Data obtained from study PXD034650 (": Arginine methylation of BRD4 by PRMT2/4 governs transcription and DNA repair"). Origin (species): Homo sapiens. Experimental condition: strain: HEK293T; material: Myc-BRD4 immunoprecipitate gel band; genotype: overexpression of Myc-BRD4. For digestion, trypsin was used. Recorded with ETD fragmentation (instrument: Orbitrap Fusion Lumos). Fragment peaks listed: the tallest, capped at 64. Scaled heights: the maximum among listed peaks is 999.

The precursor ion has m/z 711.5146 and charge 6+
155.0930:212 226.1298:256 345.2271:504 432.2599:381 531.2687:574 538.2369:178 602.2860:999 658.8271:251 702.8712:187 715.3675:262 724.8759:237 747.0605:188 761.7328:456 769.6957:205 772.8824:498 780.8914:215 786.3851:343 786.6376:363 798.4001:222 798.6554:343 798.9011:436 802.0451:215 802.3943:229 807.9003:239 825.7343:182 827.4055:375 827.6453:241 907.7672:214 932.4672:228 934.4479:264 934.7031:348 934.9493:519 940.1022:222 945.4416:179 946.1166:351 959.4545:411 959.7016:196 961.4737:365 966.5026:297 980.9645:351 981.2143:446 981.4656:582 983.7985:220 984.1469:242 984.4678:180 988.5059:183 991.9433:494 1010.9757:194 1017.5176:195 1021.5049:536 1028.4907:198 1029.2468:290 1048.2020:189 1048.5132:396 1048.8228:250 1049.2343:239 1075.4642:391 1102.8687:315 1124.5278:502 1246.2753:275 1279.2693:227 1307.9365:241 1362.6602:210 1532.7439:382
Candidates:
- HAAYAWPFYKPVDVEALGLHDYC(cam)DIIKHPM(ox)DM(ox)STIK - fairly confident, 90%
Formula: C195H287N47O55S3 | Precursor mass error: +4.0 ppm | Intensity explained: 40% | Cleavages seen: 15 of 35 | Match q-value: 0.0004 | Protein match: Bromodomain-containing protein 4 (BRD4, O60885) | Observed mass: 4263.044 Da | Order taken from the database: A3-A5, W6-F8, K10-V12, D13-L17, G18-H20, D21-C23, H28-M32, T34-K36
Annotation:
602.2860: z10^2
531.2687: c5
1021.5049: c26^3
345.2271: z3
1124.5278: c9
772.8824: z13^2
991.9433: z16^2
761.7328: c20^3
1075.4642: z9
432.2599: z4
961.4737: c8
946.1166: c24^3
715.3675: z12^2
226.1298: c2
658.8271: z11^2
724.8759: c12^2
983.7985: c25^3
907.7672: c23^3
155.0930: c1
988.5059: c17^2
538.2369: z9^2